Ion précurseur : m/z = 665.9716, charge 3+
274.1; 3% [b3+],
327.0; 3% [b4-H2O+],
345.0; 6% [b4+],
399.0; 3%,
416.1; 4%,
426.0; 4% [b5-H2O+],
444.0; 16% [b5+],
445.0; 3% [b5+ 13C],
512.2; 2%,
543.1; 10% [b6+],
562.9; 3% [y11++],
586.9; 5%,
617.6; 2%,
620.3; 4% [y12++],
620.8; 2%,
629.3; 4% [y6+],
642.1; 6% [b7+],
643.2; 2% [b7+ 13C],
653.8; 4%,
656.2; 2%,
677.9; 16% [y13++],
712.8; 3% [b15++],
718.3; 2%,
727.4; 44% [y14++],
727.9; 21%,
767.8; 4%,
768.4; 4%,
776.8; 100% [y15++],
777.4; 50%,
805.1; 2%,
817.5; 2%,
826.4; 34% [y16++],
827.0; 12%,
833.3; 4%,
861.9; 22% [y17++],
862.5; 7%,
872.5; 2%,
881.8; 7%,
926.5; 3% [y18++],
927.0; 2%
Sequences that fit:
1) SGEAVVVDDTAAHDGPGNER, probability 99%
Mods: none
Calculated mass: 1994.8930 Da
Precursor error: -0.0 ppm
Share of listed intensity explained: 67%
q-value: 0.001

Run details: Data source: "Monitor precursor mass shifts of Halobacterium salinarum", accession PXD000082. Organisms in this study: Halobacterium salinarum and Homo sapiens. The sample: strain: NRC-1; material: gas vesicle-depleted cell lysate; medium: complex Halobacterium medium with trace metals (CM+). Proteins were subjected to digestion with trypsin. The spectra come from LTQ Orbitrap, and fragmentation was by CID. Fragment tolerance: 0.5 m/z.